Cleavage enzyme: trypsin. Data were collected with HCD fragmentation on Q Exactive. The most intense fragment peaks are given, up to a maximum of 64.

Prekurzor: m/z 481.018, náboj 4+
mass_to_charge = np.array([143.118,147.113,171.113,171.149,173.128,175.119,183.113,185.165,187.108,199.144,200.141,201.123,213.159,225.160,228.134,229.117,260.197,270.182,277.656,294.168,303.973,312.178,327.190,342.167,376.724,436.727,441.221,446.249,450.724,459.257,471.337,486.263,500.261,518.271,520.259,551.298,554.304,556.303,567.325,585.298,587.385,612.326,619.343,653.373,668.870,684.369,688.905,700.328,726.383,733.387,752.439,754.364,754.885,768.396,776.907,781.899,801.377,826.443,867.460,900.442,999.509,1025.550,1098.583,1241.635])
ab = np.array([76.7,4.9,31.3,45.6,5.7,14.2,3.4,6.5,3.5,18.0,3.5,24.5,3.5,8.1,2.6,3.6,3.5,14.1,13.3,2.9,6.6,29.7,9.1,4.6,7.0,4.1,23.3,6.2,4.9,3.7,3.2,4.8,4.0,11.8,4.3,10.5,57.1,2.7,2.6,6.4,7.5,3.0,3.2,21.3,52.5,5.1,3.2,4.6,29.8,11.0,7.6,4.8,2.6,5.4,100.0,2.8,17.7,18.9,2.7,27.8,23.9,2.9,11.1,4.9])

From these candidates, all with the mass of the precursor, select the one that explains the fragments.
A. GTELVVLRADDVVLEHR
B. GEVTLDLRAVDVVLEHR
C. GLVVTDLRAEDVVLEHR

Selected: C, GLVVTDLRAEDVVLEHR. Matched b and y ions by option: 11 for A, 11 for B and 20 for C.

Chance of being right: 0.99
Fragment annotation: 175.119 y1 | 312.178 y2 | 441.221 y3 | 554.304 y4 | 277.656 y4 2+ | 653.373 y5 | 327.190 y5 2+ | 752.439 y6 | 376.724 y6 2+ | 867.460 y7 | 612.326 y10 2+ | 668.870 y11 2+ | 446.249 y11 3+ | 726.383 y12 2+ | 776.907 y13 2+ | 518.271 y13 3+ | 826.443 y14 2+ | 551.298 y14 3+ | 171.113 b2 | 270.182 b3 | 294.168 y2-H2O | 768.396 y13-NH3 2+ | 143.118 a2 | 171.149 int. VV-CO | 173.128 int. VT-CO | 183.113 int. VT-H2O | 185.165 int. LV-CO | 199.144 int. VV | 201.123 int. VT | 213.159 int. LV | 229.117 int. DL | 486.263 int. TDLR